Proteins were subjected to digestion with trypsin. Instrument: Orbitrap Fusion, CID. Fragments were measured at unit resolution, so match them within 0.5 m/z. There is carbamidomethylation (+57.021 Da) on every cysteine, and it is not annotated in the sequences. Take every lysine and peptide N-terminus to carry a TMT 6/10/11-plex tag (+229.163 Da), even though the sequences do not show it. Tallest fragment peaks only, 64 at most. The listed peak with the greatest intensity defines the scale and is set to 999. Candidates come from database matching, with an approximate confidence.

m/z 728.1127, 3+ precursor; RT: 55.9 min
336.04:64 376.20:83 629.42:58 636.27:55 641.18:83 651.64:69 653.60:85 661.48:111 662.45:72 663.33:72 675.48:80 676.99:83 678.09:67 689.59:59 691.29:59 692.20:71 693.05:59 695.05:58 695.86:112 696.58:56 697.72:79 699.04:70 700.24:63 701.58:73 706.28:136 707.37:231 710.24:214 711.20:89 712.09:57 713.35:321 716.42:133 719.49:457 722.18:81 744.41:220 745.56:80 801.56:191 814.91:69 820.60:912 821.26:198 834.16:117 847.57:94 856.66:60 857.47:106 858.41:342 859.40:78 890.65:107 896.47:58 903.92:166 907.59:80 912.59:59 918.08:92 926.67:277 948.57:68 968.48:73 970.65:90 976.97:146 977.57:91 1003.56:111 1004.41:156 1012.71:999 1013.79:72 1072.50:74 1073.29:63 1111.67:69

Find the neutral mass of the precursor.
2181.316 Da, obtained as 3 × (m/z − 1.00728).

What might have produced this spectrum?
* SQALDILTYTNKK (confident)

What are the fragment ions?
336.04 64 unassigned
376.20 83 y1
629.42 58 b4
636.27 55 unassigned
641.18 83 unassigned
651.64 69 unassigned
653.60 85 unassigned
661.48 111 unassigned
662.45 72 unassigned
663.33 72 unassigned
675.48 80 unassigned
676.99 83 unassigned
678.09 67 unassigned
689.59 59 unassigned
691.29 59 unassigned
692.20 71 unassigned
693.05 59 unassigned
695.05 58 unassigned
695.86 112 unassigned
696.58 56 unassigned
697.72 79 unassigned
699.04 70 unassigned
700.24 63 unassigned
701.58 73 unassigned
706.28 136 unassigned
707.37 231 unassigned
710.24 214 unassigned
711.20 89 unassigned
712.09 57 unassigned
713.35 321 unassigned
716.42 133 unassigned
719.49 457 y8++
722.18 81 precursor-H2O+++
744.41 220 b5
745.56 80 b5 iso1
801.56 191 unassigned
814.91 69 unassigned
820.60 912 unassigned
821.26 198 unassigned
834.16 117 y10++
847.57 94 y3
856.66 60 unassigned
857.47 106 b6
858.41 342 unassigned
859.40 78 unassigned
890.65 107 unassigned
896.47 58 unassigned
903.92 166 b12++
907.59 80 unassigned
912.59 59 unassigned
918.08 92 unassigned
926.67 277 unassigned
948.57 68 y4
968.48 73 unassigned
970.65 90 b7
976.97 146 unassigned
977.57 91 unassigned
1003.56 111 unassigned
1004.41 156 unassigned
1012.71 999 unassigned
1013.79 72 unassigned
1072.50 74 unassigned
1073.29 63 unassigned
1111.67 69 y5